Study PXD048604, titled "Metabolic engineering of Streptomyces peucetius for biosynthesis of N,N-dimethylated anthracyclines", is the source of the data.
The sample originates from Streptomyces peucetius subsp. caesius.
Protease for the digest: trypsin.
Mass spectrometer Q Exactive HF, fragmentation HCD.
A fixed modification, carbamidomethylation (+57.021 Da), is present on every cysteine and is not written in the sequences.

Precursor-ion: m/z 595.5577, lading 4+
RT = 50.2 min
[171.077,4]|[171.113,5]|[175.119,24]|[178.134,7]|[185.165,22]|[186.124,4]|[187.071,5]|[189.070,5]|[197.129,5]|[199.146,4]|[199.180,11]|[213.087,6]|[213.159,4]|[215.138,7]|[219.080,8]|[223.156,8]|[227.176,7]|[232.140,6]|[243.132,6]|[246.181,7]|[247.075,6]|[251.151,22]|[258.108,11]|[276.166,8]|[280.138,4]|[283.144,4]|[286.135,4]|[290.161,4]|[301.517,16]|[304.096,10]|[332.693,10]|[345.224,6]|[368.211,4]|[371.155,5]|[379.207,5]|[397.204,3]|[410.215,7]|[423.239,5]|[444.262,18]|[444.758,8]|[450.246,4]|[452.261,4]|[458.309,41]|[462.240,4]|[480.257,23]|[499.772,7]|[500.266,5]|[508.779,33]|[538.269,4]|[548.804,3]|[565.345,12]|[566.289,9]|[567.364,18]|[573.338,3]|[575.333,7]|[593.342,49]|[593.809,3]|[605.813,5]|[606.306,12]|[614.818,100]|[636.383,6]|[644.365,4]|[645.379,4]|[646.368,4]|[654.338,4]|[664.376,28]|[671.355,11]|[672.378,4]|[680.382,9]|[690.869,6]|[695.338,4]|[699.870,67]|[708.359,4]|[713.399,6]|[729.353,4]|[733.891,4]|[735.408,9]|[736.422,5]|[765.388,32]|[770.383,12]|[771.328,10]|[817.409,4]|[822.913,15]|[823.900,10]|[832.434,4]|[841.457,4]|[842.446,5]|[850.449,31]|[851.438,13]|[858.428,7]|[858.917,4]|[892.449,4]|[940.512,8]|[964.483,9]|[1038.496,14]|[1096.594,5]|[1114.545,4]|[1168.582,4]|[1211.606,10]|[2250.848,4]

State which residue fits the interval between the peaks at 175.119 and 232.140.
The two peaks differ by 57.021; this matches glycine (G), residue mass 57.021.

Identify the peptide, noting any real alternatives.
HLTAGLAADMGLPDESRADLLGR
P(correct): 99%

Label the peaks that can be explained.
171.113 int GL, 175.119 y1, 187.071 int AD, 189.070 int MG, 197.129 int LT-H2O, 199.180 int LL-CO, 213.087 int PD, 215.138 int LT, 219.080 int DM-CO, 223.156 a2, 227.176 int LL, 232.140 y2, 247.075 int DM, 251.151 b2, 258.108 int AAD, 304.096 int DMG, 332.693 b7^2, 345.224 y3, 368.211 b8^2, 410.215 y11^3, 423.239 b4, 444.262 y8^2, 452.261 a5, 458.309 y4, 462.240 b5-H2O, 480.257 b5, 499.772 y9-H2O^2, 500.266 y9-NH3^2, 508.779 y9^2, 565.345 a6, 566.289 y10^2, 573.338 y5, 575.333 b6-H2O, 593.342 b6, 605.813 y11-H2O^2, 606.306 y11-NH3^2, 614.818 y11^2, 636.383 a7, 644.365 y6, 646.368 b7-H2O, 664.376 b7, 671.355 y12^2, 690.869 y13-H2O^2, 699.870 y13^2, 735.408 b8, 765.388 y14^2, 822.913 y15^2, 832.434 b9-H2O, 850.449 b9, 858.428 y16^2, 1038.496 b11, 1114.545 y10-NH3, 1211.606 y11-NH3

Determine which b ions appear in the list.
b2, b4, b5, b6, b7, b8, b9 and b11.

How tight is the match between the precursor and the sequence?
The computed m/z is 595.5576; the error is therefore +0.2 ppm.

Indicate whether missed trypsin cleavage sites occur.
The missed-cleavage count is 1, with no cut after R17.